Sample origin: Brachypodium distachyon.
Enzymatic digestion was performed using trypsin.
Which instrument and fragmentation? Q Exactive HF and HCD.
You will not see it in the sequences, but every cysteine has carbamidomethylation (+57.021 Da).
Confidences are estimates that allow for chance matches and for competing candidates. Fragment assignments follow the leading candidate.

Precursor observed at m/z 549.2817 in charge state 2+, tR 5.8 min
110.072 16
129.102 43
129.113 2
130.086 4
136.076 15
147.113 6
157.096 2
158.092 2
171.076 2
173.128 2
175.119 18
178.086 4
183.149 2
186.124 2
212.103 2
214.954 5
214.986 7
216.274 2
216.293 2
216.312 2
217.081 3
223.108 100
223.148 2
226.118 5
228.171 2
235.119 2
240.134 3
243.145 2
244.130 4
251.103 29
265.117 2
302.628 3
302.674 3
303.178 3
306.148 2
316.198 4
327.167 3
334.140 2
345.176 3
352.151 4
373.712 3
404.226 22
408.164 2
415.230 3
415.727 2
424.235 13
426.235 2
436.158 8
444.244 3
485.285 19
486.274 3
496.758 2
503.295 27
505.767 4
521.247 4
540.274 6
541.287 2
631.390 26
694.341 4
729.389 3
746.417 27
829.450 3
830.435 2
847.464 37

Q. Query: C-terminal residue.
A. R, arginine.

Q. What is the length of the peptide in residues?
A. 9 residues in total.

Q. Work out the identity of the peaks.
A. {"Imm-R": 129.113, "Imm-Y": 136.076, "y1-NH3": 158.092, "y1": 175.119, "TD internal": 217.081, "a2": 223.108, "KV internal": 228.171, "y4-H2O^2": 243.145, "DK internal": 244.130, "b2": 251.103, "YT internal": 265.117, "y2": 303.178, "y5^2": 316.198, "TDK-H2O internal": 327.167, "b3-H2O": 334.140, "TDK internal": 345.176, "b3": 352.151, "y6^2": 373.712, "y3": 404.226, "y7-H2O^2": 415.230, "y7-NH3^2": 415.727, "y7^2": 424.235, "TDKV internal": 444.244, "y4-H2O": 485.285, "y8-H2O^2": 496.758, "y4": 503.295, "y8^2": 505.767, "precursor-H2O^2": 540.274, "y5": 631.390, "b6": 694.341, "y6-NH3": 729.389, "y6": 746.417, "y7-H2O": 829.450, "y7-NH3": 830.435, "y7": 847.464}

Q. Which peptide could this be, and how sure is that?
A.
1. SYTDKVTQR | confident

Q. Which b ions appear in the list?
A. b2, b3 and b6.

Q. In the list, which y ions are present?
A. y1, y2, y3, y4, y5, y6, y7 and y8.